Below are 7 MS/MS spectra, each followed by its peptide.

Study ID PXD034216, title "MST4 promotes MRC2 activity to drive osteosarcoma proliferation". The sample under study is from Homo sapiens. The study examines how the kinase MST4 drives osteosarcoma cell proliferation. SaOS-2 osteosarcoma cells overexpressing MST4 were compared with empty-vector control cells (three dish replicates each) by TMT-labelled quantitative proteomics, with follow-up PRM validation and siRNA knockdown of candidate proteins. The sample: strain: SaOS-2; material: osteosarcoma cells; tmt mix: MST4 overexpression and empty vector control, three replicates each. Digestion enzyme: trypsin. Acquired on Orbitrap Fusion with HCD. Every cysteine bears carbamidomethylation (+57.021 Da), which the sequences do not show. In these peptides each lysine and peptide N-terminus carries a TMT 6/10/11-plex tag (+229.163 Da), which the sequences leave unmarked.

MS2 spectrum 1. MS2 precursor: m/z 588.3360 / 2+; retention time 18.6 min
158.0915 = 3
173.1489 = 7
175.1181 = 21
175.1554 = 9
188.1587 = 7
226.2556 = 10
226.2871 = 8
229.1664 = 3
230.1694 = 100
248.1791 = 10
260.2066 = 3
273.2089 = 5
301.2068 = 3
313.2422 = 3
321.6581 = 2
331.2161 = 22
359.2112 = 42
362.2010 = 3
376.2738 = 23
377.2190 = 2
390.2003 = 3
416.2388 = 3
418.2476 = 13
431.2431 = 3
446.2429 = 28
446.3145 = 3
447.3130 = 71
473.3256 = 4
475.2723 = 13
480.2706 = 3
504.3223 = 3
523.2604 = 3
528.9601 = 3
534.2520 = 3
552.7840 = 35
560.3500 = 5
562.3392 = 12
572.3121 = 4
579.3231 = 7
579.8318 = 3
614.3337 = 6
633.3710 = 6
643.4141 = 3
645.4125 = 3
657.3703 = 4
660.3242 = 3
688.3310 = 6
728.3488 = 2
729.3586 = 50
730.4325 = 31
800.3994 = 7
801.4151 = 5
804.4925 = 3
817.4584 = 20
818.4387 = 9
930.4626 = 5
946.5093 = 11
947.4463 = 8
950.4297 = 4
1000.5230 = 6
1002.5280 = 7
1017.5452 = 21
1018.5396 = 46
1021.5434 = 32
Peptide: ESPADAK
Confidence: 99%
Labelled peaks:
376.2738: y1
447.3130: y2
562.3392: y3
633.3710: y4
730.4325: y5
817.4584: y6
359.2112: b1
446.2429: b2
614.3337: b4
729.3586: b5
800.3994: b6
331.2161: a1
418.2476: a2
579.3231: p-H2O++
230.1694: tag ion

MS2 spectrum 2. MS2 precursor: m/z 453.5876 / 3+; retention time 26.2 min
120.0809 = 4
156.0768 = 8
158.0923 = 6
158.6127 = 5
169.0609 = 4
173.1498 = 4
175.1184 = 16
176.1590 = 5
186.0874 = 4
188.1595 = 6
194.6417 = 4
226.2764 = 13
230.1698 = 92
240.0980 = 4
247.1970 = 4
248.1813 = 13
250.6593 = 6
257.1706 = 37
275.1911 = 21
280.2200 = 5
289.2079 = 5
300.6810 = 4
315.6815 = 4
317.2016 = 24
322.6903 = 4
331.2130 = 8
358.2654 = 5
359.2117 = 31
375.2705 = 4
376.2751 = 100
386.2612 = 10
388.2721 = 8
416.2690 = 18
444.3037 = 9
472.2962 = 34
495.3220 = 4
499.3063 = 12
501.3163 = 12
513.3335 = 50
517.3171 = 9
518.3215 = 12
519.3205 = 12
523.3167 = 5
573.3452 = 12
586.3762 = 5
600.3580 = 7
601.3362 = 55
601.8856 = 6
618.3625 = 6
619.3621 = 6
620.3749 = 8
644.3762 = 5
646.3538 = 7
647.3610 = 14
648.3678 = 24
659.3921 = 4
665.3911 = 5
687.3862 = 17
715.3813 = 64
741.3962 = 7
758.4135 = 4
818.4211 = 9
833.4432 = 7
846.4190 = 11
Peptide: ELENMHK
Confidence: 99%
Labelled peaks:
376.2751: y1
513.3335: y2
257.1706: y2++
644.3762: y3
322.6903: y3++
758.4135: y4
359.2117: b1
472.2962: b2
601.3362: b3
715.3813: b4
846.4190: b5
358.2654: y1-H2O
495.3220: y2-H2O
741.3962: y4-NH3
331.2130: a1
444.3037: a2
573.3452: a3
687.3862: a4
818.4211: a5
230.1698: tag ion

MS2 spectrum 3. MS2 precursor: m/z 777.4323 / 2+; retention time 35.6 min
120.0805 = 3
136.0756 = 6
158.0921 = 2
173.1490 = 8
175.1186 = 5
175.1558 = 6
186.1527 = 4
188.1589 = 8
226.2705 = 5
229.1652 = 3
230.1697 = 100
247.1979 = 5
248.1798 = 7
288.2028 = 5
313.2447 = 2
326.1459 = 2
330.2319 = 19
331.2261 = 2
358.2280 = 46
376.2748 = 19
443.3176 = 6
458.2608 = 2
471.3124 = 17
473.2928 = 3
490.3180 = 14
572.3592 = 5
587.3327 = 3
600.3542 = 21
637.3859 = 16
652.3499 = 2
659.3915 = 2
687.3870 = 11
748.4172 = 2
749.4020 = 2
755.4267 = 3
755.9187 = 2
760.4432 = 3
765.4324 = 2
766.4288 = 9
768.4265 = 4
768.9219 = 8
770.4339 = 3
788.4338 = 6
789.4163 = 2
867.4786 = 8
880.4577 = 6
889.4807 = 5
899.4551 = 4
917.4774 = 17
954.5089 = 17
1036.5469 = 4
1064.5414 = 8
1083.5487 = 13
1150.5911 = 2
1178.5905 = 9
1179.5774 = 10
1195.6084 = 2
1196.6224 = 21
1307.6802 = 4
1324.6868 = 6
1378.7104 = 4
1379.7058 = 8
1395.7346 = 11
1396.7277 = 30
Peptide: QLESTEFNK
Confidence: 99%
Labelled peaks:
376.2748: y1
490.3180: y2
637.3859: y3
766.4288: y4
867.4786: y5
954.5089: y6
1083.5487: y7
358.2280: b1
471.3124: b2
600.3542: b3
687.3870: b4
788.4338: b5
917.4774: b6
1064.5414: b7
1178.5905: b8
473.2928: y2-NH3
748.4172: y4-H2O
749.4020: y4-NH3
330.2319: a1
443.3176: a2
572.3592: a3
659.3915: a4
760.4432: a5
889.4807: a6
1036.5469: a7
1150.5911: a8
768.4265: p-H2O++
768.9219: p-NH3++
120.0805: imm F
230.1697: tag ion

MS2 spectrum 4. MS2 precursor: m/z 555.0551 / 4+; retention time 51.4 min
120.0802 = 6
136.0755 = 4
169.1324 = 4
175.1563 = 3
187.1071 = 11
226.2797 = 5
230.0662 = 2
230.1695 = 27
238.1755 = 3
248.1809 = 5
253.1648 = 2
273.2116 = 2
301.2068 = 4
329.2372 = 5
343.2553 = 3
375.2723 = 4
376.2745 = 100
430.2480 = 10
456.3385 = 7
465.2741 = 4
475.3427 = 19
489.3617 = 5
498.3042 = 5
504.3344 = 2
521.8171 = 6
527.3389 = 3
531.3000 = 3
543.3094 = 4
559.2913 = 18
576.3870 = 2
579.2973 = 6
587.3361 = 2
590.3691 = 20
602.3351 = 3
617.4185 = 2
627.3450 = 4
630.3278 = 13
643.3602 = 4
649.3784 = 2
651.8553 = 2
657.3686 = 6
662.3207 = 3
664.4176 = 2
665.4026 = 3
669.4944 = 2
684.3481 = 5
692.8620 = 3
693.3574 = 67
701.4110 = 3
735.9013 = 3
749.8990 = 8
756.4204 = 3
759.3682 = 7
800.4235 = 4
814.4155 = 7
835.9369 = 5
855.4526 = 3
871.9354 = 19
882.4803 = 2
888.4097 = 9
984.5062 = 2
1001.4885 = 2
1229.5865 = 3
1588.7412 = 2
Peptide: AEEAEELRLDLEDVK
Confidence: 99%
Labelled peaks:
376.2745: y1
475.3427: y2
238.1755: y2++
590.3691: y3
665.4026: y9++
301.2068: b1
430.2480: b2
559.2913: b3
630.3278: b4
759.3682: b5
888.4097: b6
1001.4885: b7
579.2973: b8++
693.3574: b10++
749.8990: b11++
814.4155: b12++
871.9354: b13++
684.3481: b10-H2O++
273.2116: a1
531.3000: a3
602.3351: a4
498.3042: LRLD internal
230.1695: tag ion

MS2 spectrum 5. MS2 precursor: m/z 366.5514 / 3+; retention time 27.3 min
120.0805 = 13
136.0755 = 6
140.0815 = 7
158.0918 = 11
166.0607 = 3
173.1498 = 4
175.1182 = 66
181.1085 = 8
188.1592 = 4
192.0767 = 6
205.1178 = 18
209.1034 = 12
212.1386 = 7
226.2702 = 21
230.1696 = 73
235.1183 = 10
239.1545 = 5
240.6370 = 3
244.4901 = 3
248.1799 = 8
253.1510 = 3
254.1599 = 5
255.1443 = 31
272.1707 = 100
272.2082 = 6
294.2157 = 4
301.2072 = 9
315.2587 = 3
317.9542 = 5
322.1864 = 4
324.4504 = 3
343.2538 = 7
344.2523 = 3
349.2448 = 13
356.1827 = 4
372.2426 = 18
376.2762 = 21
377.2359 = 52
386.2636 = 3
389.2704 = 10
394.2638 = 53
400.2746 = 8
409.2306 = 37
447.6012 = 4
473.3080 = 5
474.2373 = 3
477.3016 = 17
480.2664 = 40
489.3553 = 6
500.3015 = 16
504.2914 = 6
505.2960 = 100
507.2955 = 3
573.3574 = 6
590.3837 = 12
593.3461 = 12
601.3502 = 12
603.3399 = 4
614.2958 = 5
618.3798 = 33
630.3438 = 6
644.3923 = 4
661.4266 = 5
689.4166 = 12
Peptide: FQLAHPR
Confidence: 99%
Labelled peaks:
175.1182: y1
272.1707: y2
409.2306: y3
205.1178: y3++
480.2664: y4
240.6370: y4++
593.3461: y5
377.2359: b1
505.2960: b2
618.3798: b3
689.4166: b4
158.0918: y1-NH3
254.1599: y2-H2O
255.1443: y2-NH3
601.3502: b3-NH3
349.2448: a1
477.3016: a2
590.3837: a3
661.4266: a4
181.1085: AH-CO internal
209.1034: AH internal
235.1183: HP internal
322.1864: LAH internal
120.0805: imm F
230.1696: tag ion

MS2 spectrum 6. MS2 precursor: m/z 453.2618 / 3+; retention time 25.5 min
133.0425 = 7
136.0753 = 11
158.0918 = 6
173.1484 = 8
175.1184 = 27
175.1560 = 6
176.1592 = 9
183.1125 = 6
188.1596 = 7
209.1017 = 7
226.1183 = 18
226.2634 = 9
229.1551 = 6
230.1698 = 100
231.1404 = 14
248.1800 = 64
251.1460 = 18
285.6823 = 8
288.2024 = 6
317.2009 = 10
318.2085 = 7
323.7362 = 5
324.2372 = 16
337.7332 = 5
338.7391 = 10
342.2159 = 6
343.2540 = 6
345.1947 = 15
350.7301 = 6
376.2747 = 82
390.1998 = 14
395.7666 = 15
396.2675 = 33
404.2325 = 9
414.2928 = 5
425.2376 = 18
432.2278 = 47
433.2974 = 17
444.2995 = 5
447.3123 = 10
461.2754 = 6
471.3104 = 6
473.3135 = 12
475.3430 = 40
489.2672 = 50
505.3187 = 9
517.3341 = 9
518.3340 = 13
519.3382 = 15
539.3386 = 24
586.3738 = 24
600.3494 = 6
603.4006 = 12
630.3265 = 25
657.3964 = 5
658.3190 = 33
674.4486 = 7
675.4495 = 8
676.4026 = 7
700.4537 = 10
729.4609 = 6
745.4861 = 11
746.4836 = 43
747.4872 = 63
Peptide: DSPEPQVK
Confidence: 99%
Labelled peaks:
376.2747: y1
475.3430: y2
603.4006: y3
700.4537: y4
350.7301: y4++
345.1947: b1
432.2278: b2
658.3190: b4
586.3738: y3-NH3
342.2159: y4-NH3++
317.2009: a1
404.2325: a2
630.3265: a4
230.1698: tag ion

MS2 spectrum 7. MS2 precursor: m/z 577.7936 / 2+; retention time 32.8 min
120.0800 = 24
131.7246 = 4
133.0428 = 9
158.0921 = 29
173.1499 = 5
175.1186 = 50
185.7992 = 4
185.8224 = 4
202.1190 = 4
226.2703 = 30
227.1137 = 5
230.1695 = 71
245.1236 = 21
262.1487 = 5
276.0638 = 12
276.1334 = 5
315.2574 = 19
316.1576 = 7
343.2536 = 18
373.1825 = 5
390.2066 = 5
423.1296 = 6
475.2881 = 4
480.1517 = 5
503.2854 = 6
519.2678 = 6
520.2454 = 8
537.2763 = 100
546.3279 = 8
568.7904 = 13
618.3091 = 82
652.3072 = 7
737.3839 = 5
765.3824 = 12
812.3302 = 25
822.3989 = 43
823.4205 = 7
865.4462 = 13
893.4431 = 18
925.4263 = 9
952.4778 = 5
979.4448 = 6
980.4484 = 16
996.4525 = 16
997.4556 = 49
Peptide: ICDFGASR
Confidence: 99%
Labelled peaks:
175.1186: y1
262.1487: y2
390.2066: y4
537.2763: y5
652.3072: y6
812.3302: y7
343.2536: b1
503.2854: b2
618.3091: b3
765.3824: b4
822.3989: b5
893.4431: b6
158.0921: y1-NH3
245.1236: y2-NH3
316.1576: y3-NH3
373.1825: y4-NH3
519.2678: y5-H2O
520.2454: y5-NH3
315.2574: a1
475.2881: a2
737.3839: a4
865.4462: a6
568.7904: p-H2O++
276.0638: CD internal
276.1334: FGA internal
423.1296: CDF internal
480.1517: CDFG internal
120.0800: imm F
133.0428: imm C(cam)
230.1695: tag ion